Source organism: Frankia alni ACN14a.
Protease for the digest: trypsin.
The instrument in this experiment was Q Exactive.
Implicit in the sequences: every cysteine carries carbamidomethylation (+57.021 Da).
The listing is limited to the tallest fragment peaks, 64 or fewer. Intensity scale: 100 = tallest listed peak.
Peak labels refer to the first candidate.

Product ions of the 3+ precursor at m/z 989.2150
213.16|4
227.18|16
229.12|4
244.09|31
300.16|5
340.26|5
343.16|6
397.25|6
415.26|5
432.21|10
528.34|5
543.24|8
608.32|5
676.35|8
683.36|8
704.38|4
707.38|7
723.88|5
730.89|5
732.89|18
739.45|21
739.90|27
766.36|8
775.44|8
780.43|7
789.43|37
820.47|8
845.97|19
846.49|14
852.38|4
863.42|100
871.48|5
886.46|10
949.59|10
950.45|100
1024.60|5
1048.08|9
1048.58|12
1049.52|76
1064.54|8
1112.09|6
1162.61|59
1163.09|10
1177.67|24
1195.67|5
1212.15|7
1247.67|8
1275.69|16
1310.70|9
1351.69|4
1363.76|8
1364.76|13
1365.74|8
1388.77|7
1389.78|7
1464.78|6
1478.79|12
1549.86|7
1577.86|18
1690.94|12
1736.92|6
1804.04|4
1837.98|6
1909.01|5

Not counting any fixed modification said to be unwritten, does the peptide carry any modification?
No, there is none to report.

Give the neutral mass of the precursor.
The m/z less the proton mass (1.00728), all multiplied by 3, is 2964.623 Da.

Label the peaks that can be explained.
766.36 = y6, 863.42 = y7, 432.21 = y7++, 950.45 = y8, 1049.52 = y9, 1162.61 = y10, 1275.69 = y11, 1388.77 = y12, 1048.08 = y19++, 227.18 = b2, 415.26 = b4, 528.34 = b5, 871.48 = b8, 1195.67 = b11, 1310.70 = b12, 704.38 = b13++, 1478.79 = b14, 739.90 = b14++, 1577.86 = b15, 789.43 = b15++, 1690.94 = b16, 845.97 = b16++, 1804.04 = b17, 397.25 = b4-H2O, 730.89 = b14-H2O++, 780.43 = b15-H2O++, 1549.86 = a15, 213.16 = internal LV, 229.12 = internal VE, 340.26 = internal LIL, 608.32 = internal PARDPA, 1048.58 = y19++ M+1, 1389.78 = y12 M+1

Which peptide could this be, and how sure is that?
ILSTLVEDPARDPAVLILVSPGQCFVR
Match probability: 99%